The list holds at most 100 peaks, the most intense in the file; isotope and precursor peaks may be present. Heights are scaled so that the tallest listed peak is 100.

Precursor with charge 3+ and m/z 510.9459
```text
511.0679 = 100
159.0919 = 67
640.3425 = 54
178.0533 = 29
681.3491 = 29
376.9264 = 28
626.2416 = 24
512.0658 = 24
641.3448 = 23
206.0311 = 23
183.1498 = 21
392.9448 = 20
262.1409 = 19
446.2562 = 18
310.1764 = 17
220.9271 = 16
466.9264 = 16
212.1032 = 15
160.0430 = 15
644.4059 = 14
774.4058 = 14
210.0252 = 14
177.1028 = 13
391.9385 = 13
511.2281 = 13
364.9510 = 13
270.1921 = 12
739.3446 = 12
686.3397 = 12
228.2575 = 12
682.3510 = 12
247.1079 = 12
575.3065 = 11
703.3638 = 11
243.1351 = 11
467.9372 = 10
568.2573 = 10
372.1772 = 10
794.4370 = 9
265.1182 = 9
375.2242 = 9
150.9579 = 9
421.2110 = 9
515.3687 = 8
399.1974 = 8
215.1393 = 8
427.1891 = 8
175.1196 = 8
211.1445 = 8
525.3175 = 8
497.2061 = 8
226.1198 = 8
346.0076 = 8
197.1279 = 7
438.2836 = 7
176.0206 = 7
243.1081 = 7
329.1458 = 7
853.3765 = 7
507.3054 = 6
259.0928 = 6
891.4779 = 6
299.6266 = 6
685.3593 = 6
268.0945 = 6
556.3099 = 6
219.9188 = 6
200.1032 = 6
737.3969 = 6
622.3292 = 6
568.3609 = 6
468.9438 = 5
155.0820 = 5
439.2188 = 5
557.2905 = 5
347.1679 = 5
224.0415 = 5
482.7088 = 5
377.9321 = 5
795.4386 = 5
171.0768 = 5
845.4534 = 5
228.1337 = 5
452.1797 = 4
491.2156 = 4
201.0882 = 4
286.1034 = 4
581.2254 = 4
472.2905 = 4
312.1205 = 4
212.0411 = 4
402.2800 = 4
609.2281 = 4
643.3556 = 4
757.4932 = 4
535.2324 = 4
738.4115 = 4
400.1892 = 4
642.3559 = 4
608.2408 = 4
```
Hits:
* RLPASDPILEEYK [secure, 99%]
Modified residues: none
Chemical formula: C69H111N17O22
Precursor mass error: +4.5 ppm
Intensity explained: 20%
Backbone bonds with an ion: 9 of 12
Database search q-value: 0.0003
Measured neutral mass: 1529.816 Da
Residues whose order the peaks leave open: R1-L2, P3-A4, Y12-K13
Fragment ions: 175.1196 [b3-18^2], 270.1921 [b2], 310.1764 [y2], 421.2110 [y3-18], 438.2836 [b4], 439.2188 [y3], 507.3054 [b5-18], 525.3175 [b5], 568.2573 [y4], 622.3292 [b6-18], 640.3425 [b6], 641.3448 [b6 iso1], 681.3491 [y5], 682.3510 [y5 iso1], 737.3969 [b7], 794.4370 [y6], 795.4386 [y6 iso1], 891.4779 [y7]

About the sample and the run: In terms of species, the sample is from Temnothorax nylanderi. Haemolymph in ammonium bicarbonate, reduced (DTT), alkylated (iodoacetamide), LysC/trypsin digested, C18 StageTip; nanoLC 50 cm C18, 90 min gradient, Orbitrap Exploris 480 Top20 DDA with HCD. Peptides were generated by digestion with trypsin. The spectra were recorded with HCD fragmentation.